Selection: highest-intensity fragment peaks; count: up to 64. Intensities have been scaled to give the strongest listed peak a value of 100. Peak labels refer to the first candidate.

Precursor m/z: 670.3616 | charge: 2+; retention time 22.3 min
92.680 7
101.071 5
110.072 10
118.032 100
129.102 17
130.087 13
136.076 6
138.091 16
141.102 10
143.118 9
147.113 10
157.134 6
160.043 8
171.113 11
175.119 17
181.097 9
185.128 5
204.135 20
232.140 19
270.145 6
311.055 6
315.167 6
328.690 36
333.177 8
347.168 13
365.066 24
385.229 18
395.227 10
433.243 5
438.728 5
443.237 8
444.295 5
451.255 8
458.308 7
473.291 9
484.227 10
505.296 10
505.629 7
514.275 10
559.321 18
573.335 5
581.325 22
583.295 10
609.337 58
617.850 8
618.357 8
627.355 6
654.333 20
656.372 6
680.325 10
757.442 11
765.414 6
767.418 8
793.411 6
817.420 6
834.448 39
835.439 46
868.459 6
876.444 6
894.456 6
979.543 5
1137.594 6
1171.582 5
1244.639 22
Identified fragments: [(129.102, "y1-H2O"), (130.087, "y1-NH3"), (110.072, "Imm-H"), (680.325, "b5"), (147.113, "y1"), (333.177, "y2"), (315.167, "y2-H2O"), (894.456, "b7"), (793.411, "b6"), (876.444, "b7-H2O"), (765.414, "a6"), (438.728, "b7-H2O++")]
Assignment: RHEAWITLE(+57.02)K (prob. 0.40)
Precursor neutral mass: 1338.709 Da

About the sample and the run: Sample conditions: method: data-dependent acquisition. The peptides result from digestion with trypsin. Fragmented by HCD.